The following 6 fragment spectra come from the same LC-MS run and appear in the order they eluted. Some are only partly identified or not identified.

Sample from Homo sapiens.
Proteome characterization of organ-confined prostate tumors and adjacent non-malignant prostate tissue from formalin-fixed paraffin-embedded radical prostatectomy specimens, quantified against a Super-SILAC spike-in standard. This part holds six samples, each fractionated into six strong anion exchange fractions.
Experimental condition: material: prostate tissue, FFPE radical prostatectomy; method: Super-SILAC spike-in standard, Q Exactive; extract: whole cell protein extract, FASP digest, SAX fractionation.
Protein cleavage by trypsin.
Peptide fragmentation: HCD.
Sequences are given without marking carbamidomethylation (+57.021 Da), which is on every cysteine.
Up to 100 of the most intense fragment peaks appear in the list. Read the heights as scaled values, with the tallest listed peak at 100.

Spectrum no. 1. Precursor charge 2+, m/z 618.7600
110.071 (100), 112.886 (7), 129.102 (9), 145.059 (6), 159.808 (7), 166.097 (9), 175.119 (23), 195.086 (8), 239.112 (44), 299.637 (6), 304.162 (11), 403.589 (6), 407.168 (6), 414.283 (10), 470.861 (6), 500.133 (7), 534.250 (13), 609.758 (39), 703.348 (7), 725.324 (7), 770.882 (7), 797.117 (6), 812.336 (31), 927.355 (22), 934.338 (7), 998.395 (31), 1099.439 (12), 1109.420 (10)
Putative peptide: HTAN(deam)YDTEER
ID confidence: 0.99
Modified residues: deamidation on N4; Protein's organism: Homo sapiens
Ions assigned:
| m/z | ion |
|---|---|
| 110.071 | H immonium |
| 239.112 | b(2) |
| 609.758 | precursor-18^2 |
| 998.395 | y(8) |
| 812.336 | y(6) |
| 175.119 | y(1) |
| 927.355 | y(7) |
| 534.250 | y(4) |
| 1099.439 | y(9) |
| 304.162 | y(2) |
| 407.168 | b(4)-18 |

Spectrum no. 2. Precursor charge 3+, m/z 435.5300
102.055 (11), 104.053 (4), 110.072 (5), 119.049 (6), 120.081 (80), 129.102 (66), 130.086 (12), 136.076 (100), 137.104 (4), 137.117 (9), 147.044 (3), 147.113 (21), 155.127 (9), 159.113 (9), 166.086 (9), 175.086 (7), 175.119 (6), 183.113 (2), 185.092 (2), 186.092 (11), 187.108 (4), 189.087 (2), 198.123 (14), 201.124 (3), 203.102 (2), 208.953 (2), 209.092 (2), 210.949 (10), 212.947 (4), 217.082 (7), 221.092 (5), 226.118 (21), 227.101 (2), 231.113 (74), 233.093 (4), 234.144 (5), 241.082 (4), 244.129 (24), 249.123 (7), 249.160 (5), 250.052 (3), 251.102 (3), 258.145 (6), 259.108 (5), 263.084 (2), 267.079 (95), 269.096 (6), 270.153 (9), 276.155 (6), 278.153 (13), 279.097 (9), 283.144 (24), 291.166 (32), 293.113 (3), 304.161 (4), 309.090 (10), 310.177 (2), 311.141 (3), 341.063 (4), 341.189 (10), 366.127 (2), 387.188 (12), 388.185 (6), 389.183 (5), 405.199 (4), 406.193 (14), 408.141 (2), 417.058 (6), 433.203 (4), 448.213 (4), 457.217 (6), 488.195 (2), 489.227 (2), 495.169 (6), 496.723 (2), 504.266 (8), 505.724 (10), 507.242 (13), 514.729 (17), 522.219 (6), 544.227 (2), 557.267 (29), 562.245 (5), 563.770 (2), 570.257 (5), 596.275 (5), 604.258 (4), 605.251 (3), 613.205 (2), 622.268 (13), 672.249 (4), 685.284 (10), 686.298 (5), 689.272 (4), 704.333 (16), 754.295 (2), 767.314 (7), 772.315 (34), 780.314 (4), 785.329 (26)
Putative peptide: EFN(deam)KYDTDGSK
ID confidence: 0.60
Also possible: EFNKYDTDGSK at M+1 - 0.30
Protein's organism: Homo sapiens
Ions assigned for the leading candidate:
| m/z | ion |
|---|---|
| 136.076 | Y immonium |
| 120.081 | F immonium |
| 129.102 | y(1)-18 |
| 291.166 | y(3) |
| 785.329 | y(7) |
| 147.113 | y(1) |
| 514.729 | y(9)^2 |
| 406.193 | y(4) |
| 507.242 | y(5) |
| 622.268 | y(6) |
| 130.086 | y(1)-17 |
| 102.055 | a(1) |
| 505.724 | y(9)-18^2 |
| 249.123 | a(2) |
| 767.314 | y(7)-18 |
| 457.217 | y(8)^2 |
| 495.169 | internal YDTD |
| 522.219 | internal N(deam)KYD |
| 388.185 | y(4)-18 |
| 234.144 | y(2) |
| 259.108 | b(2)-18 |
| 604.258 | y(6)-18 |
| 448.213 | y(8)-18^2 |
| 780.314 | b(6)-18 |
| 489.227 | y(5)-18 |

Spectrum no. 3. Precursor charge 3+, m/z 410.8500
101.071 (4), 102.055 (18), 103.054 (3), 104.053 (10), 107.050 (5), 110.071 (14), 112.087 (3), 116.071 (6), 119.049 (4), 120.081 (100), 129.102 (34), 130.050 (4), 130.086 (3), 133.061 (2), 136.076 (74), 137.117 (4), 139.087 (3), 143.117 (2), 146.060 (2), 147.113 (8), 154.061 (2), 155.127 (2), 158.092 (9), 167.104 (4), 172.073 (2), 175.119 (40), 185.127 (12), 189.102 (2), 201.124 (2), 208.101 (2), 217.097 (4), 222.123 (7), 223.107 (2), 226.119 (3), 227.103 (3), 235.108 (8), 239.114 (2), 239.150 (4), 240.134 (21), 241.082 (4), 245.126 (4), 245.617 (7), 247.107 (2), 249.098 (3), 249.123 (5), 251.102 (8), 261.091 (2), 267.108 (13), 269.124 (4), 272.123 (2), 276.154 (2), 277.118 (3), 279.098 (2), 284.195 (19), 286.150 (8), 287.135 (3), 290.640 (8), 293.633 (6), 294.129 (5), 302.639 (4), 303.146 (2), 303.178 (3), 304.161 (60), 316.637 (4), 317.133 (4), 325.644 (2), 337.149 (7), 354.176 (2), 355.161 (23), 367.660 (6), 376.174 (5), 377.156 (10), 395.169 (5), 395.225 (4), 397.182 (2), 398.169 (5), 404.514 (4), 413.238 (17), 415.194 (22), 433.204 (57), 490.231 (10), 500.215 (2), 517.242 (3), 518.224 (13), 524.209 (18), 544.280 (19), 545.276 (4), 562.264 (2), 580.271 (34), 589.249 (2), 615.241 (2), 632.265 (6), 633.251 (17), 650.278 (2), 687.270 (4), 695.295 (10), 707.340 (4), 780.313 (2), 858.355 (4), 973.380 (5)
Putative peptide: QKDYDFEER at M+1
ID confidence: 0.90
Modified residues: none; Protein's organism: Homo sapiens
Ions assigned:
| m/z | ion |
|---|---|
| 120.081 | b(2)-18^2 |
| 136.076 | Y immonium |
| 304.161 | y(2) |
| 433.204 | y(3) |
| 175.119 | y(1) |
| 580.271 | y(4) |
| 355.161 | b(3)-17 |
| 415.194 | y(3)-18 |
| 240.134 | b(2)-17 |
| 102.055 | E immonium |
| 633.251 | b(5)-17 |
| 518.224 | b(4)-17 |
| 695.295 | y(5) |
| 158.092 | y(1)-17 |
| 286.150 | y(2)-18 |
| 290.640 | y(4)^2 |
| 251.102 | internal DY-28 |
| 632.265 | b(5)-18 |
| 973.380 | y(7) |
| 249.123 | internal FE-28 |
| 239.150 | b(2)-18 |
| 317.133 | b(5)-17^2 |
| 316.637 | b(5)-18^2 |
| 858.355 | y(6) |
| 101.071 | a(1) |
| 404.514 | precursor-18^3 |
| 287.135 | y(2)-17 |
| 277.118 | internal FE |
| 517.242 | b(4)-18 |
| 112.087 | R-17 immonium |
| 208.101 | y(3)-18^2 |
| 354.176 | b(3)-18 |
| 279.098 | internal DY |
| 650.278 | b(5) |
| 562.264 | y(4)-18 |
| 780.313 | b(6)-17 |
| 325.644 | b(5)^2 |

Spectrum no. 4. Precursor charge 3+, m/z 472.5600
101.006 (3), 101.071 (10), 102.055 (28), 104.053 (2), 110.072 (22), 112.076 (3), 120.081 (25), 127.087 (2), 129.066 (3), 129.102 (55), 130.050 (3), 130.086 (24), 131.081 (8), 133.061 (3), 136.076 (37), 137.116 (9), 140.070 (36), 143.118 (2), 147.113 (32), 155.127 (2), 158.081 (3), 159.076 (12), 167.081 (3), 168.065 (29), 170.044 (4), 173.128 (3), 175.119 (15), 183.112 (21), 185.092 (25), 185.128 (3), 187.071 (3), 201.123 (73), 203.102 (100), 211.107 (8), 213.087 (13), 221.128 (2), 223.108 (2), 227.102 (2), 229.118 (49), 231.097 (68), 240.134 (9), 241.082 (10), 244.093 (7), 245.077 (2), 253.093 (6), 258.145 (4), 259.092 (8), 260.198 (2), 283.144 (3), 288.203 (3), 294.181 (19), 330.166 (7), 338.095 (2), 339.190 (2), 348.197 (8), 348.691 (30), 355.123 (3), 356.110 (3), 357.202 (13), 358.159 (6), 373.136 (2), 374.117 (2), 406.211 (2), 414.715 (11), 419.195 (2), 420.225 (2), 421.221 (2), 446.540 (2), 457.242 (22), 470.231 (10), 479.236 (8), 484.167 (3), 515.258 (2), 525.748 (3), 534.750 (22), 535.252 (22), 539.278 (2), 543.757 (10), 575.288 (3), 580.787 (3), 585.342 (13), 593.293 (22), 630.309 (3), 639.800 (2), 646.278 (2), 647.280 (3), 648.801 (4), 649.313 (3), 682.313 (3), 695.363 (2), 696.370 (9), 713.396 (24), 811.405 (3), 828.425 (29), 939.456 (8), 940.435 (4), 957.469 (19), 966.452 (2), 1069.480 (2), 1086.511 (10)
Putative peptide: TEVEEN(deam)QKYFK
ID confidence: 0.98
Modified residues: deamidation on N6; Protein's organism: Homo sapiens
Ions assigned:
| m/z | ion |
|---|---|
| 203.102 | a(2) |
| 201.123 | internal EV-28 |
| 231.097 | b(2) |
| 129.102 | y(1)-18 |
| 229.118 | internal EV |
| 136.076 | Y immonium |
| 147.113 | y(1) |
| 348.691 | y(5)-17^2 |
| 828.425 | y(6) |
| 102.055 | E immonium |
| 120.081 | F immonium |
| 713.396 | y(5) |
| 130.086 | y(1)-17 |
| 457.242 | y(3) |
| 593.293 | y(9)^2 |
| 535.252 | internal N(deam)QKY |
| 534.750 | y(8)-18^2 |
| 294.181 | y(2) |
| 957.469 | y(7) |
| 213.087 | b(2)-18 |
| 357.202 | y(5)^2 |
| 585.342 | y(4) |
| 414.715 | y(6)^2 |
| 101.071 | Q immonium |
| 543.757 | y(8)^2 |
| 241.082 | internal EE-18 |
| 470.231 | y(7)-18^2 |
| 1086.511 | y(8) |
| 696.370 | y(5)-17 |
| 479.236 | y(7)^2 |
| 211.107 | internal EV-18 |
| 939.456 | y(7)-18 |
| 259.092 | internal EE |
| 244.093 | internal N(deam)Q |
| 330.166 | b(3) |
| 358.159 | internal EVE |
| 940.435 | y(7)-17 |
| 648.801 | y(10)-18^2 |
| 356.110 | internal EEN(deam)-18 |
| 355.123 | internal EN(deam)Q-18 |
| 811.405 | y(6)-17 |
| 245.077 | internal EN(deam) |
| 420.225 | internal QKY |
| 374.117 | internal EEN(deam) |
| 373.136 | internal EN(deam)Q |
| 1069.480 | y(8)-17 |

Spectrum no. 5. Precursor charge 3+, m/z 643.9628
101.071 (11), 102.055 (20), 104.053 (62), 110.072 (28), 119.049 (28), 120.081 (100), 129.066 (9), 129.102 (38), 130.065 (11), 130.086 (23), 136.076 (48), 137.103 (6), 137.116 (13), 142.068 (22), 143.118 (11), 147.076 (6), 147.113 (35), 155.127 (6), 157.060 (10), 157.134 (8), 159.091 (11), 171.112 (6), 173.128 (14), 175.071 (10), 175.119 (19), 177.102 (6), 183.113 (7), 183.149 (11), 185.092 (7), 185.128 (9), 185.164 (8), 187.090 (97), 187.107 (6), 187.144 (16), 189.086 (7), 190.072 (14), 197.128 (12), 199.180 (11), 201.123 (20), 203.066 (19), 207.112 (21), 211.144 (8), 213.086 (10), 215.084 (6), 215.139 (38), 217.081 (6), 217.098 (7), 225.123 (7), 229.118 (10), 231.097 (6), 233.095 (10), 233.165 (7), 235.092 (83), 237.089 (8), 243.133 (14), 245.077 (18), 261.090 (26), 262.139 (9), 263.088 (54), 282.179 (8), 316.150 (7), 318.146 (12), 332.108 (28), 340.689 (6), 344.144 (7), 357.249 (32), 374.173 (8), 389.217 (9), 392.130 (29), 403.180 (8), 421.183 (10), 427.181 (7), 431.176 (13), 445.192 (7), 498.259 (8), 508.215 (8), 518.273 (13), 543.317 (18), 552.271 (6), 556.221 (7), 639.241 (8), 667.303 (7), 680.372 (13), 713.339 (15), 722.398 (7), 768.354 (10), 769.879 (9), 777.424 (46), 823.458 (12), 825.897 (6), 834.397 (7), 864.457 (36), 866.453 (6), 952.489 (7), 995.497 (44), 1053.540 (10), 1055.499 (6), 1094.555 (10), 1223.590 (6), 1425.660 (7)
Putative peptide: MMELSDEVMSPHGEPIK
ID confidence: 0.99
Modified residues: none; Protein's organism: Homo sapiens
Ions assigned:
| m/z | ion |
|---|---|
| 235.092 | a(2) |
| 104.053 | M immonium |
| 263.088 | b(2) |
| 777.424 | y(7) |
| 995.497 | y(9) |
| 129.102 | y(1)-18 |
| 864.457 | y(8) |
| 147.113 | y(1) |
| 357.249 | y(3) |
| 392.130 | b(3) |
| 110.072 | H immonium |
| 332.108 | internal SDE |
| 130.086 | y(1)-17 |
| 102.055 | E immonium |
| 245.077 | b(2)-18 |
| 543.317 | y(5) |
| 713.339 | y(13)^2 |
| 431.176 | internal SDEV |
| 680.372 | y(6) |
| 318.146 | internal VMS |
| 1094.555 | y(10) |
| 421.183 | internal PHGE |
| 389.217 | y(7)^2 |
| 769.879 | y(14)^2 |
| 374.173 | internal MEL |
| 1425.660 | y(13) |
| 834.397 | y(15)^2 |
| 445.192 | internal ELSD |
| 344.144 | internal DEV |
| 316.150 | internal LSD |
| 340.689 | y(6)^2 |

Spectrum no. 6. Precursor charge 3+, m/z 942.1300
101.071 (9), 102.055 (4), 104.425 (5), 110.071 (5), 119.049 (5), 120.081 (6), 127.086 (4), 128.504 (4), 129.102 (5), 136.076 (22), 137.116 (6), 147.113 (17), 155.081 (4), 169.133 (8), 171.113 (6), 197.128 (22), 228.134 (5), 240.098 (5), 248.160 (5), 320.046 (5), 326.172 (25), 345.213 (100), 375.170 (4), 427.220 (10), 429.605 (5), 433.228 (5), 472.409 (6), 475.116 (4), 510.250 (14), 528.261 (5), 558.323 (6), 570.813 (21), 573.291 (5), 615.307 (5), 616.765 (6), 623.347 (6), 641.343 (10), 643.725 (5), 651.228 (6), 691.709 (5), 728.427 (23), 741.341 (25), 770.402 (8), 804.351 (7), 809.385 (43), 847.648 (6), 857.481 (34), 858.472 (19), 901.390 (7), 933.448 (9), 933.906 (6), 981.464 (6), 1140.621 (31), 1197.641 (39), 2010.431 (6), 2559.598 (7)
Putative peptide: PVETTLENNEGGQEQGPSVEGLNVPTK at M+1
ID confidence: 0.85
Modified residues: none; Protein's organism: Homo sapiens
Ions assigned:
| m/z | ion |
|---|---|
| 345.213 | y(3) |
| 1197.641 | y(12) |
| 857.481 | y(8) |
| 1140.621 | y(11) |
| 326.172 | b(3) |
| 728.427 | y(7) |
| 197.128 | b(2) |
| 570.813 | y(11)^2 |
| 147.113 | y(1) |
| 510.250 | b(5)-18 |
| 641.343 | b(6) |
| 427.220 | b(4) |
| 101.071 | Q immonium |
| 770.402 | b(7) |
| 169.133 | a(2) |
| 623.347 | b(6)-18 |
| 981.464 | b(9)-17 |
| 171.113 | internal GL |
| 558.323 | y(5) |
| 129.102 | y(1)-18 |
| 228.134 | internal LN |
| 528.261 | b(5) |
| 248.160 | y(2) |
| 155.081 | internal GP |
| 127.086 | internal GP-28 |
| 102.055 | E immonium |